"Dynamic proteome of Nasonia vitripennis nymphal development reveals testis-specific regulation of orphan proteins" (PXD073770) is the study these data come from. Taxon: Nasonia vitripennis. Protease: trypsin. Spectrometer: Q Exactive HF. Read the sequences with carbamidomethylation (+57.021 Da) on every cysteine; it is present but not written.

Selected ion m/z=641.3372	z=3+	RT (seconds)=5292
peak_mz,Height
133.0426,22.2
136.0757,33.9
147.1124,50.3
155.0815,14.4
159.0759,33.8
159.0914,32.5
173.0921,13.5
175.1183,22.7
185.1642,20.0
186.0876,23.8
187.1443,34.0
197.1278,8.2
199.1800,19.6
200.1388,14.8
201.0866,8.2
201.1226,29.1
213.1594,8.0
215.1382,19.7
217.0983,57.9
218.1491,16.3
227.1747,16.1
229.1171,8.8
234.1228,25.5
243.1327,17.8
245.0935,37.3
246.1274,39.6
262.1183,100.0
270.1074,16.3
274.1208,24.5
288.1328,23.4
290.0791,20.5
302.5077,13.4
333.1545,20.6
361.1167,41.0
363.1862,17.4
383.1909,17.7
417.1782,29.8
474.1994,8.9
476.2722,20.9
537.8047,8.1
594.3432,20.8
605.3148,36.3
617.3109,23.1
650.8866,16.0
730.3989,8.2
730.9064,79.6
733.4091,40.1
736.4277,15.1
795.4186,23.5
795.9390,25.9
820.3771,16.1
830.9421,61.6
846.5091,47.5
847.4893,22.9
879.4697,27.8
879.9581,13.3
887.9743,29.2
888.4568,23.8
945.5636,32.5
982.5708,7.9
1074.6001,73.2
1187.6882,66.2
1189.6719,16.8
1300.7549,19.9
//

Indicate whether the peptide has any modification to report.
No modification to report.

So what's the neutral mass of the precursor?
Using (m/z − 1.00728) × 3, the mass is 1920.990 Da.

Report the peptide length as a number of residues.
Peptide length = 16 residues.

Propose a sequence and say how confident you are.
FNAECIIEVLKELSEK
Estimated probability: 99%
Lower-ranked matches: n/a

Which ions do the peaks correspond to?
{"262.1183": "b2", "730.9064": "y12^2", "1074.6001": "y9", "1187.6882": "y10", "830.9421": "y14^2", "147.1124": "y1", "361.1167": "AEC internal", "733.4091": "y6", "246.1274": "CI-28 internal", "245.0935": "b2-17", "605.3148": "y5", "945.5636": "y8", "887.9743": "y15^2", "201.1226": "LS internal", "234.1228": "a2", "274.1208": "CI internal", "888.4568": "b15^2", "186.0876": "NA internal", "795.4186": "y13^2", "133.0426": "imm. C(cam)", "476.2722": "y4", "594.3432": "y10^2", "333.1545": "b3", "290.0791": "EC internal", "185.1642": "VL-28 internal", "1300.7549": "y11", "215.1382": "IE-28 internal", "199.1800": "II-28 internal", "243.1327": "IE internal", "363.1862": "y3", "227.1747": "II internal", "650.8866": "y11^2", "173.0921": "y3-18^2", "474.1994": "AECI internal", "229.1171": "EV internal", "201.0866": "AE internal", "537.8047": "y9^2", "213.1594": "VL internal"}